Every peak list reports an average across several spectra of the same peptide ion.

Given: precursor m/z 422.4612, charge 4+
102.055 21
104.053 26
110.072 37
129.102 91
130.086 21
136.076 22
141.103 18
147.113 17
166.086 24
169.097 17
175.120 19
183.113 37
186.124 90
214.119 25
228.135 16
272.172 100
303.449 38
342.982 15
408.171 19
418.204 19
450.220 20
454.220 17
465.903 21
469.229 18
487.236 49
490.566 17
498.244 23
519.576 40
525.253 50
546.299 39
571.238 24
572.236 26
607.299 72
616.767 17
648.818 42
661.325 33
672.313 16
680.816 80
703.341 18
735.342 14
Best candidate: LNVM[+15.9949]GEKTHDAGRDK
Confidence: very strong
Calculated mass: 1685.8155 Da | Intensity explained: 50%
Peak identities: {"imm. E": 102.055, "imm. M": 104.053, "imm. H": 110.072, "y1-18": 129.102, "y1-17": 130.086, "y1": 147.113, "b2": 228.135, "parent-17^4": 418.204, "y8^2": 450.220, "y12^3": 454.220, "y13^3": 487.236, "y14^3": 525.253, "y5": 546.299, "y11^2": 607.299, "y12-64^2": 648.818, "y6": 661.325, "y12^2": 680.816}

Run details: The sample material stems from Escherichia coli. Peptides were fragmented with HCD.